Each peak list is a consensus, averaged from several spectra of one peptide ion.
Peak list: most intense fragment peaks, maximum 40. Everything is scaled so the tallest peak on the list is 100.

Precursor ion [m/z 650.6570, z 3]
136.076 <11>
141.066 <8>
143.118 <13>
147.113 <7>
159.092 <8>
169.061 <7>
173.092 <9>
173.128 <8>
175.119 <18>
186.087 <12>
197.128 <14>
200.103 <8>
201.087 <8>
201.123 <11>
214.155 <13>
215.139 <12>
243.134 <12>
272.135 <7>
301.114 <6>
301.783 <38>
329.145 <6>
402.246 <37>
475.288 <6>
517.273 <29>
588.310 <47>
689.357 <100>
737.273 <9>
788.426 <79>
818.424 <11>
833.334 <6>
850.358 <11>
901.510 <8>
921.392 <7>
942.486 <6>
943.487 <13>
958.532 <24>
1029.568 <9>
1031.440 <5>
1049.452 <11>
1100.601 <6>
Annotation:
y1: 175.119
y3: 402.246
y4: 517.273
y5: 588.310
y6: 689.357
y7: 788.426
y8: 901.510
y9: 958.532
y10: 1029.568
y11: 1100.601
b2: 186.087
b3: 301.114
b7: 737.273
b8: 850.358
b9: 921.392
b11: 1049.452
y2-17: 272.135
b2-17: 169.061
b8-17: 833.334
b11-18: 1031.440
int. TA: 173.092
int. VT-28: 173.128
int. AAG: 200.103
int. VT: 201.123
imm Y: 136.076
Top hit: ANDTDYGLAAGIVTADLNR
Confidence: 0.99
Chemical formula: C82H132N24O31
Calculated monoisotopic mass: 1948.9490 Da
Intensity explained: 74%
Order not shown by the fragments: A1-N2, T4-G7, L17-N18

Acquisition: The sample under study is from Escherichia coli. The fragments were produced by HCD.